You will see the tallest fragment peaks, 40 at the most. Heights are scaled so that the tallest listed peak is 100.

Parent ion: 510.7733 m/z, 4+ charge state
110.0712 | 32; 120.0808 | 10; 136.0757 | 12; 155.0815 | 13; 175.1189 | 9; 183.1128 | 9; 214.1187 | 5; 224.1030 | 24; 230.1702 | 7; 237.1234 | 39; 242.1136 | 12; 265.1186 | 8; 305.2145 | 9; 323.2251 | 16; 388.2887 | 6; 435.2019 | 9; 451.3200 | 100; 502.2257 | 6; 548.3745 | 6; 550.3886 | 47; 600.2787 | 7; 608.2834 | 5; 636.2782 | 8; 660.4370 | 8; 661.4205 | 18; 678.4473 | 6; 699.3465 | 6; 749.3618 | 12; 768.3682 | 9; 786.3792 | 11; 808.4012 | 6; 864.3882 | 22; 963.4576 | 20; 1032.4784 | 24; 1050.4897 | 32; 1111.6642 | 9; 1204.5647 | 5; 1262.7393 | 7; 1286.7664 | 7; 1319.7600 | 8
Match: TYFSHIDVSPGSAQVK[TMTpro]
Reliability: secure, 99%
Mods: a TMTpro tag on K16
Observed mass: 2039.064 Da
Order not shown by the fragments: T1-Y2, F3-H5, P10-G11, S12-A13
Identified fragments: 110.0712: immonium H, 120.0808: immonium F, 136.0757: immonium Y, 155.0815: PG internal, 224.1030: SPG-H2O internal, 237.1234: a2, 242.1136: SPG internal, 265.1186: b2, 305.2145: whole tag, 451.3200: y1, 550.3886: y2, 608.2834: a5, 636.2782: b5, 660.4370: y3-H2O, 661.4205: y3-NH3, 678.4473: y3, 749.3618: b6, 786.3792: b15-H2O++, 864.3882: b7, 963.4576: b8, 1032.4784: b9-H2O, 1050.4897: b9, 1204.5647: b11

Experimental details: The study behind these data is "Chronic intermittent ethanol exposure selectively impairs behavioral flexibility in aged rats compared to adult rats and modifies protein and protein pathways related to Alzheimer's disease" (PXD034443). The sample material stems from Rattus norvegicus. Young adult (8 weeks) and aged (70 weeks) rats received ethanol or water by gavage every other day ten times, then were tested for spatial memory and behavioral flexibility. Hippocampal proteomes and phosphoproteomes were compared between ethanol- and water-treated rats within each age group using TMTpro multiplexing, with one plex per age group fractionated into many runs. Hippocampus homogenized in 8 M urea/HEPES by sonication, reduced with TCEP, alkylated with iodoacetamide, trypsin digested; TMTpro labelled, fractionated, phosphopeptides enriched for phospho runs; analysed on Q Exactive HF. The enzyme used for digestion was trypsin. Instrument: Q Exactive HF.